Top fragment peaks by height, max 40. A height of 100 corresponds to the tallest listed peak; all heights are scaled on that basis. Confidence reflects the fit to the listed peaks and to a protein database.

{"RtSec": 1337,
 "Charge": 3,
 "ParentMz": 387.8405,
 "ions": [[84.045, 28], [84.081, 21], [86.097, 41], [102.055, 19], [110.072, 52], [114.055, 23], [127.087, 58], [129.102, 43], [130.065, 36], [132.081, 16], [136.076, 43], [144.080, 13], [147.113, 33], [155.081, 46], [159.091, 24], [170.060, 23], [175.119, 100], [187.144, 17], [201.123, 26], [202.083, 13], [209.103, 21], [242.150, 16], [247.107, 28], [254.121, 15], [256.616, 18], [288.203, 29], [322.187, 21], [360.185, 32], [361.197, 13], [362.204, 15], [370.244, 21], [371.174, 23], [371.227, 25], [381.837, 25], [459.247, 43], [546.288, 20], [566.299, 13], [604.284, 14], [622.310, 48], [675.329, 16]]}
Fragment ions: 175.119 = y1+, 361.197 = y2+, 604.284 = y4+, 371.174 = y5++, 381.837 = precursor-H2O+++, 84.045 = E-H2O immonium, 102.055 = E immonium, 110.072 = H immonium, 136.076 = Y immonium, 159.091 = W immonium
Rank 1: QYEHDQWR
Assignment confidence: 99%
Formula: C51H68N16O16; Calculated mass: 1160.4999 Da; Precursor mass error: -0.2 ppm; Share of listed intensity explained: 30%; Backbone bonds with an ion: 4 of 7; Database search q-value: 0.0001; Species: Homo sapiens; Measured neutral mass: 1160.500 Da; Residues the ladder does not order: Q1-E3, D5-Q6

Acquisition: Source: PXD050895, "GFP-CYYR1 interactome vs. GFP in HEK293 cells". Source organism: Homo sapiens. The sample: strain: HEK293; material: cell lysate; extract: GFP-Trap affinity pull-down. Peptides were produced with trypsin as the protease. For these measurements the instrument was Q Exactive HF-X and fragmentation was done by HCD.